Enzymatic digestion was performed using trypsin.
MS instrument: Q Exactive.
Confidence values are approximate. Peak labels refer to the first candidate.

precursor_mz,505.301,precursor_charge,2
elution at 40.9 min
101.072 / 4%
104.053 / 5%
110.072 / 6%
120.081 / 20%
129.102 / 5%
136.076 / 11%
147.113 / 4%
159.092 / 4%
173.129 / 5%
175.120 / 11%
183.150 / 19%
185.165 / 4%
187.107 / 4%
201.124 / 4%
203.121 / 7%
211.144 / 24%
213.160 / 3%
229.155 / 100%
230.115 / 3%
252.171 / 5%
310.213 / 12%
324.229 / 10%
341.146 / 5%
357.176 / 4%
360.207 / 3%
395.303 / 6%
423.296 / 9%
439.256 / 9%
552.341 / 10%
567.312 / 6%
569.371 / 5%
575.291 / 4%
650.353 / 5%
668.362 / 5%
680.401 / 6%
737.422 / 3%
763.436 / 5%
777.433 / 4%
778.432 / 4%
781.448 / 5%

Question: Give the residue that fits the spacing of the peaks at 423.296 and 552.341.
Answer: They sit 129.045 apart, and that matches glutamate (E) (residue mass 129.043).

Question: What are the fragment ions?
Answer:
  229.155 y2 +PL
  211.144 b2 +LP
  324.229 b3 +I
  423.296 b4 +V
  552.341 b5 +E
  680.401 b6 +Q
  781.448 b7 +T
  668.362 y6-18
  763.436 b7-18
  183.150 a2
  395.303 a4
  185.165 IV-28 internal
  213.160 IV internal
  230.115 QT internal
  310.213 PIV internal
  357.176 VEQ internal
  439.256 PIVE internal
  567.312 PIVEQ internal
  101.072 imm. Q

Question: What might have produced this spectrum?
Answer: LPIVEQTPL (prob. 0.99)

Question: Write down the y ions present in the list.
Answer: y2.